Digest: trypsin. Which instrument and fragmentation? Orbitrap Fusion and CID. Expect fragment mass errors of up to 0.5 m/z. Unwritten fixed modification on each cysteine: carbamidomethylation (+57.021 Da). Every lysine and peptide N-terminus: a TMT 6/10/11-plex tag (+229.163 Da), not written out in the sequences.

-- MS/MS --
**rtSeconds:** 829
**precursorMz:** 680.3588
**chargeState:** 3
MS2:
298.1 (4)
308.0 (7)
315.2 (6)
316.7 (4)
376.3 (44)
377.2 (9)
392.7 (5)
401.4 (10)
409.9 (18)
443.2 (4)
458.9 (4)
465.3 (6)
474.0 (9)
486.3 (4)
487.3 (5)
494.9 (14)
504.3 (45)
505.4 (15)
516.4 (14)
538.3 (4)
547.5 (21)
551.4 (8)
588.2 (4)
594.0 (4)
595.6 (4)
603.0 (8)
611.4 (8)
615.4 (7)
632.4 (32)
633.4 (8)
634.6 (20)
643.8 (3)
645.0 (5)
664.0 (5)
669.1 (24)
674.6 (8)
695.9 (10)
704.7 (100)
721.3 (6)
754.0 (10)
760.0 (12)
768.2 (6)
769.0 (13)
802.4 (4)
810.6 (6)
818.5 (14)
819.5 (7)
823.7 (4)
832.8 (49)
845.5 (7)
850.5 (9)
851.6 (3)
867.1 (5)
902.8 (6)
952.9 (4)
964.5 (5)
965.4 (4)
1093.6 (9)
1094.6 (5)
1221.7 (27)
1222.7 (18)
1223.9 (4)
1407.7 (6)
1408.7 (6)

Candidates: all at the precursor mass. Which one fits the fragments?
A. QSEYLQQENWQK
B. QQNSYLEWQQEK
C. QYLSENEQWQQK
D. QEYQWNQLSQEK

C, that is, QYLSENEQWQQK.

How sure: very strong
Annotated peaks: b9++ at 704.7 | b11++ at 832.8 | y2+ at 504.3 | y1+ at 376.3 | y3+ at 632.4 | b8+ at 1221.7 | b7++ at 547.5 | y4++ at 409.9 | b8+ isotope at 1222.7 | y2+ isotope at 505.4 | y4+ at 818.5 | y10++ at 760.0 | b5+ at 850.5 | b7+ at 1093.6 | y1+ isotope at 377.2 | y5++ or b6-H2O++ at 474.0 | prec-H2O+++ at 674.6 | b8++ at 611.4 | y3+ isotope at 633.4 | y3-NH3+ at 615.4 | y4+ isotope at 819.5 | b9+ isotope at 1408.7 | b4+ at 721.3 | b9+ at 1407.7 | b6+ at 964.5 | b7+ isotope at 1094.6 | y2-NH3+ at 487.3 | b6+ isotope at 965.4 | y7++ at 595.6 | y2-H2O+ at 486.3 | b5+ isotope at 851.6